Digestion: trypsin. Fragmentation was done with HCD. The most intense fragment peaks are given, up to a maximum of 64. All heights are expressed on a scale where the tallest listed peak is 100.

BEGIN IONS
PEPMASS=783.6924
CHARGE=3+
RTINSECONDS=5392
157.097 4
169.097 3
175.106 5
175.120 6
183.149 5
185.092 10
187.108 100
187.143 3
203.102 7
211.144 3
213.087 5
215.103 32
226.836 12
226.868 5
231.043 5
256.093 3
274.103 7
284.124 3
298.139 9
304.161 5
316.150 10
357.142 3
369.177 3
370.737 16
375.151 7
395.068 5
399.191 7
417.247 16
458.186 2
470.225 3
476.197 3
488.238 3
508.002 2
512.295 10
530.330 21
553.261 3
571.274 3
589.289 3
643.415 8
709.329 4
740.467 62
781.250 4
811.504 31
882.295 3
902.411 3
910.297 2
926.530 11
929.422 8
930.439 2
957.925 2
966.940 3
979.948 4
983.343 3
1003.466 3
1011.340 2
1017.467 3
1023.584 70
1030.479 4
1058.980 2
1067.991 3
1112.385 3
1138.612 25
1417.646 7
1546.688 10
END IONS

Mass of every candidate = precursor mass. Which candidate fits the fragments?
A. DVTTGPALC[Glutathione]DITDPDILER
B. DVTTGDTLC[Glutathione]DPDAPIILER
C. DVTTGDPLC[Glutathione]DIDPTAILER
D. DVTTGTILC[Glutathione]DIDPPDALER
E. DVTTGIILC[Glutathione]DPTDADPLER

B

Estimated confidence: 0.90
Marked peaks: 169.097 (AP internal), 175.106 (TT-CO internal), 175.120 (y1), 183.149 (PI-CO internal), 185.092 (DP-CO internal), 187.108 (a2), 203.102 (TT internal), 211.144 (PI internal), 213.087 (DP internal), 215.103 (b2), 256.093 (TGD-H2O internal), 274.103 (TGD internal), 284.124 (PDA internal), 298.139 (b3-H2O), 304.161 (y2), 316.150 (b3), 370.737 (y6(2+)), 375.151 (TTGD internal), 399.191 (b4-H2O), 417.247 (y3), 512.295 (y9(2+)), 530.330 (y4), 643.415 (y5), 740.467 (y6), 811.504 (y7), 926.530 (y8), 929.422 (y14-H2O(2+)), 957.925 (y15-H2O(2+)), 966.940 (y15(2+)), 1017.467 (y16(2+)), 1023.584 (y9), 1058.980 (y17-H2O(2+)), 1067.991 (y17(2+)), 1138.612 (y10), 1546.688 (y11)